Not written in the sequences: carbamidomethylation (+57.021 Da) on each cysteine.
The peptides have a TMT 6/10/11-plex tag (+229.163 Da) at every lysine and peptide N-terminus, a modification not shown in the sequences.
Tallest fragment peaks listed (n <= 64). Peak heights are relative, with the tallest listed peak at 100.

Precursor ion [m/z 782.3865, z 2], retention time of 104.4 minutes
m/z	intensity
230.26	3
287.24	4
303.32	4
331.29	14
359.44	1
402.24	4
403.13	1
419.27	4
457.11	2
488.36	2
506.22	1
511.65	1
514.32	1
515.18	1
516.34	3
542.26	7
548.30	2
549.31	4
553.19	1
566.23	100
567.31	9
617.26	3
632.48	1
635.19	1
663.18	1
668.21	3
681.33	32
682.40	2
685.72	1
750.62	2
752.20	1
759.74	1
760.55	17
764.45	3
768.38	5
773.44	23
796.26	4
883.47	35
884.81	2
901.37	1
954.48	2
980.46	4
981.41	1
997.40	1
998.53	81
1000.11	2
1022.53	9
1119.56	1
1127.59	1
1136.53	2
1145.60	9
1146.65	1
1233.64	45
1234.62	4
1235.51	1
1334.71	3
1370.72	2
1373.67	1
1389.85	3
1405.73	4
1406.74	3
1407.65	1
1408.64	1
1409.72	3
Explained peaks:
m/z 419.27: y3 +PFR
m/z 566.23: y4 +F
m/z 681.33: y5 +D
m/z 796.26: y6 +D
m/z 1022.53: y8 +PE
m/z 1233.64: y10 +PN
m/z 617.26: y10^2+
m/z 331.29: b1 +T
m/z 542.26: b3 +PN
m/z 768.38: b5 +PE
m/z 883.47: b6 +D
m/z 998.53: b7 +D
m/z 1145.60: b8 +F
m/z 1389.85: b10 +PF
m/z 402.24: y3-NH3
m/z 548.30: y4-H2O
m/z 549.31: y4-NH3
m/z 980.46: b7-H2O
m/z 303.32: a1
m/z 773.44: parent-H2O^2+
m/z 403.13: y3-NH3 M+1
m/z 567.31: y4 M+1
m/z 682.40: y5 M+1
m/z 1146.65: b8 M+1
m/z 1234.62: y10 M+1
Peptide candidates: {"TPNPEDDFPFR": "almost certain"}
Modified residues: only the fixed ones
Theoretical neutral mass: 1562.7568 Da
Organism: Paratrimastix pyriformis
Observed mass: 1562.758 Da

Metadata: Source species: Paratrimastix pyriformis. Proteolytic enzyme: trypsin. Spectra were acquired by CID fragmentation; the instrument was Orbitrap Fusion. Low-resolution MS/MS; allow 0.5 m/z on fragment masses.